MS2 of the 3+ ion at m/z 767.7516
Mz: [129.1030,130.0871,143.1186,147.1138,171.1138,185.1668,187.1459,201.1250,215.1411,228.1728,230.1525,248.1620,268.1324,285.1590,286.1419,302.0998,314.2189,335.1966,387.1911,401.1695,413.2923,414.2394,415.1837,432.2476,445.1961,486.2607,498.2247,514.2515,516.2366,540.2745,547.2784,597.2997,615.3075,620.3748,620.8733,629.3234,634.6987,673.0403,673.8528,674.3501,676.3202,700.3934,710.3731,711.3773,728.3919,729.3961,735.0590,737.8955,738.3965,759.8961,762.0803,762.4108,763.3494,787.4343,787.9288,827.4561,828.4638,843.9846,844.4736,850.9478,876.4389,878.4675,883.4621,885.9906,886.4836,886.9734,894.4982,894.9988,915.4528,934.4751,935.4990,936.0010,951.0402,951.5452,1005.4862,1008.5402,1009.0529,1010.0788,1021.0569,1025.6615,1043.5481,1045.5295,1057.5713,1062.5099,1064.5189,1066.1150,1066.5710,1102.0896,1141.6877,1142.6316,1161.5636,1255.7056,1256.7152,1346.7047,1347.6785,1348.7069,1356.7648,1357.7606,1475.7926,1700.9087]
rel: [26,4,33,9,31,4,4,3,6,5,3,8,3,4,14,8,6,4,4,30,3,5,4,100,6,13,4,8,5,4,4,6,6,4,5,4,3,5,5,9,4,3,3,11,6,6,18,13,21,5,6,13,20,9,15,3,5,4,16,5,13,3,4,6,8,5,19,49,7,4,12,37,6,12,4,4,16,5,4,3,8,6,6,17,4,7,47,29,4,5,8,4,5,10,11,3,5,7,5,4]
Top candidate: VADDITLVKGKVGEISEDPSTK [confident]
Formula: C99H169N25O37
Error: +9.5 ppm
Intensity explained: 59%
Cleavages seen: 19 of 21
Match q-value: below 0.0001
Protein: CoB--CoM heterodisulfide reductase iron-sulfur subunit A 2 (DEACI_0456, A0A8S0XUX4)
Location: 303-324
Protein's organism: Acididesulfobacillus acetoxydans
Precursor neutral mass: 2300.233 Da
Residues whose order the peaks leave open: V1-A2, G10-K11
Annotated peaks:
129.1030: y1-H2O
130.0871: y1-NH3
143.1186: a2
147.1138: y1
171.1138: b2
187.1459: int IT-CO
201.1250: int IS
215.1411: int IT
228.1728: int VK
230.1525: y2-H2O
248.1620: y2
268.1324: b3-H2O
286.1419: b3
302.0998: int ADD
314.2189: int KGK
335.1966: y3
387.1911: int GEIS
401.1695: b4
413.2923: int VKGK
414.2394: y4-H2O
415.1837: int ADDI
432.2476: y4
445.1961: int DDIT
486.2607: a5
514.2515: b5
547.2784: y5
597.2997: b6-H2O
615.3075: b6
620.3748: b12++
620.8733: b12++ iso1
673.8528: y13++
676.3202: y6
700.3934: a7
710.3731: b7-H2O
728.3919: b7
737.8955: y14++
738.3965: y14++ iso1
762.0803: prec-NH3+++
762.4108: prec-NH3+++ iso1
763.3494: y7
787.4343: y15++
787.9288: y15++ iso1
827.4561: b8
843.9846: y16++
876.4389: y8
885.9906: y17-NH3++
894.4982: y17++
935.4990: b18++
951.0402: y18++
951.5452: y18++ iso1
1005.4862: y9
1008.5402: y19++
1062.5099: y10
1161.5636: y11
1346.7047: y13

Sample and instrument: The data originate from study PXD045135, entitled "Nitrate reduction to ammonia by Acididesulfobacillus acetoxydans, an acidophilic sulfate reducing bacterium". Organism(s): Acididesulfobacillus acetoxydans. Sample conditions: strain: DSM 29876; material: cells; medium: anoxic basal medium with glycerol and yeast extract; time: mid-exponential phase; treatment: sulfate as electron acceptor (20 mM sulfate). Digestion enzyme: trypsin. The measurements used Orbitrap Exploris 480 as the mass spectrometer and HCD for fragmentation.